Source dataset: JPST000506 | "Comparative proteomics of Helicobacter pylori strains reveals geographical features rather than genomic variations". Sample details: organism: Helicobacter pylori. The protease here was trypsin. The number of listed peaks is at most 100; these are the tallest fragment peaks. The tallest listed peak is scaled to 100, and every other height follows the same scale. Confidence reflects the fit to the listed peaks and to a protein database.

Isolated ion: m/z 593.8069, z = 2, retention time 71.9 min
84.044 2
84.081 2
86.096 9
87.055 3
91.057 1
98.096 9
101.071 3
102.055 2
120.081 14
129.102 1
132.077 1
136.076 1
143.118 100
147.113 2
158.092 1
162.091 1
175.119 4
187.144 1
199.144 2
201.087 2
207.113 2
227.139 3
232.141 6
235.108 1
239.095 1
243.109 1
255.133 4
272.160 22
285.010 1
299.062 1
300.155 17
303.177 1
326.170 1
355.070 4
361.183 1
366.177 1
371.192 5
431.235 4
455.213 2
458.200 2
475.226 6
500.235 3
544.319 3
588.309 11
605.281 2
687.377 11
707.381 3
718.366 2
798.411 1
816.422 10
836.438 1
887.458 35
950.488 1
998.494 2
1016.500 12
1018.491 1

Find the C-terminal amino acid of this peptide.
That is arginine (R).

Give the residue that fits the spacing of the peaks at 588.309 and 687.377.
The separation is 99.068, consistent with valine (V) at residue mass 99.068.

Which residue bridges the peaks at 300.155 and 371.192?
They sit 71.037 apart, and that matches alanine (A) (residue mass 71.037).

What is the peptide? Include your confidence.
(+57.02)-IEAEVINEGR
How sure: strong, 85%
Also possible: another sequence or form (very weak, 15%)

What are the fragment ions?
{"imm(E-H2O)": 84.044, "imm(L/I)": 86.096, "imm(N)": 87.055, "imm(E)": 102.055, "a1": 143.118, "y1-NH3": 158.092, "y1": 175.119, "int(EA)": 201.087, "y2": 232.141, "a2": 272.160, "b2": 300.155, "y3": 361.183, "b3": 371.192, "y4-NH3": 458.200, "y4": 475.226, "b4": 500.235, "y5": 588.309, "y6": 687.377, "y7-H2O": 798.411, "y7": 816.422, "y8": 887.458, "y9-H2O": 998.494, "y9": 1016.500}

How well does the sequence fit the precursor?
The theoretical value, m/z 593.8068, yields a relative error of +0.2 ppm.

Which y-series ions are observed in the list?
y1, y2, y3, y4, y5, y6, y7, y8 and y9.

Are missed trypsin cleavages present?
No missed cleavages.

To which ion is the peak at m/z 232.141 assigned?
The signal at m/z 232.141 is annotated y2: the last 2 residues (GR), charge 1+.